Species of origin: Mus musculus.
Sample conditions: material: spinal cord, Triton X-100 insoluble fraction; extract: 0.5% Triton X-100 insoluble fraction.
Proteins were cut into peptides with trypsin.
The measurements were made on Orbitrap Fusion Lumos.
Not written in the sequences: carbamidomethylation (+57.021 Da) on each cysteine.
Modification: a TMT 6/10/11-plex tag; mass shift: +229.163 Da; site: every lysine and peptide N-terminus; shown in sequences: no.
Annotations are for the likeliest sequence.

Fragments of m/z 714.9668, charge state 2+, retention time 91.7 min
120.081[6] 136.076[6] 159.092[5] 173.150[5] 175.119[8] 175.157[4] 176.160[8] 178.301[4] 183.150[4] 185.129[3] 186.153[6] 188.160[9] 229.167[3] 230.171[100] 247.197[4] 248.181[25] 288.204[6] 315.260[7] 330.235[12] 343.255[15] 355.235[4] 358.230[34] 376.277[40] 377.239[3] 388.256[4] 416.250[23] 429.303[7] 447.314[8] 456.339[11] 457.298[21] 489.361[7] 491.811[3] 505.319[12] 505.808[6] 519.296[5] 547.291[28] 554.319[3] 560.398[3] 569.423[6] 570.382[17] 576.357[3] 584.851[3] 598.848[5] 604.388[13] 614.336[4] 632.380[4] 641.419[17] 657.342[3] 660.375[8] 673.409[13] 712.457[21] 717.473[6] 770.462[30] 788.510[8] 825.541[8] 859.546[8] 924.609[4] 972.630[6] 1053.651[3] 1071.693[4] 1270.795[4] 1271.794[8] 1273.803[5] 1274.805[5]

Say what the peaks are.
376.277 -> y1, 505.319 -> y2, 604.388 -> y3, 717.473 -> y4, 788.510 -> y5, 859.546 -> y6, 972.630 -> y7, 1071.693 -> y8, 358.230 -> b1, 457.298 -> b2, 570.382 -> b3, 641.419 -> b4, 712.457 -> b5, 825.541 -> b6, 924.609 -> b7, 1053.651 -> b8, 330.235 -> a1, 429.303 -> a2, 355.235 -> VLAA internal, 230.171 -> whole tag

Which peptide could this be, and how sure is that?
QVLAAIVEK
Reliability: confident, 99%
Probably co-isolated: WMIPPEAK [z=2] - 447.314 -> y2, 547.291 -> b2, 576.357 -> y3, 660.375 -> b3, 673.409 -> y4, 770.462 -> y5